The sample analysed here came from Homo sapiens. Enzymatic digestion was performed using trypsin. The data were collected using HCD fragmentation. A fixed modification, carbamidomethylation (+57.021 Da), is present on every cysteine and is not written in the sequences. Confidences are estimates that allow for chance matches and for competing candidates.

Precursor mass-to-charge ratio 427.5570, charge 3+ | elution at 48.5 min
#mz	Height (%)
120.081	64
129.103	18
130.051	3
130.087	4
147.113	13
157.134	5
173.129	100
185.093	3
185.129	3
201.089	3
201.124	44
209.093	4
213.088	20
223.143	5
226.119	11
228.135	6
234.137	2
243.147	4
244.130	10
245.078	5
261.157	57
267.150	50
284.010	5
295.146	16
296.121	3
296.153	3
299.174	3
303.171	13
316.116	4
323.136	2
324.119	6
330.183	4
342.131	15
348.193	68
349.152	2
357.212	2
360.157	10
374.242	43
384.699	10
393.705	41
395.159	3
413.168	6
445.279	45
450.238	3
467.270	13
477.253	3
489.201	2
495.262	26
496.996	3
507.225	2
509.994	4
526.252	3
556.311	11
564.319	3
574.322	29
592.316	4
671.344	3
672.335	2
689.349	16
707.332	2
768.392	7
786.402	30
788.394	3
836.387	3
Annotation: 147.113 (y1), 261.157 (y2), 374.242 (y3), 445.279 (y4), 223.143 (y4^2), 574.322 (y5), 689.349 (y6), 786.402 (y7), 393.705 (y7^2), 201.124 (b2), 348.193 (b3), 495.262 (b4), 592.316 (b5), 836.387 (b7), 129.103 (y1-18), 130.087 (y1-17), 243.147 (y2-18), 244.130 (y2-17), 357.212 (y3-17), 556.311 (y5-18), 671.344 (y6-18), 768.392 (y7-18), 384.699 (y7-18^2), 330.183 (b3-18), 477.253 (b4-18), 173.129 (a2), 467.270 (a4), 564.319 (a5), 157.134 (int(AI-28)), 185.093 (int(PD-28)), 185.129 (int(AI)), 201.089 (int(EA)), 213.088 (int(PD)), 228.135 (int(IN)), 245.078 (int(DE)), 267.150 (int(FF-28)), 295.146 (int(FF)), 299.174 (int(AIN)), 316.116 (int(DEA)), 324.119 (int(PDE-18)), 342.131 (int(PDE)), 360.157 (int(FPD)), 413.168 (int(PDEA)), 489.201 (int(FPDE)), 507.225 (int(FFPD)), 526.252 (int(PDEAI)), 120.081 (imm(F))
Proposed peptide: SLFFPDEAINK
Confidence in the match: firm, 99%
Modifications: none; Calculated monoisotopic mass: 1279.6449 Da; Precursor mass error: +3.4 ppm; Intensity explained: 92%; Protein match: Glutamate--cysteine ligase catalytic subunit (GCLC, P48506); Residues: 172-182; Organism: Homo sapiens; Order not shown by the fragments: S1-L2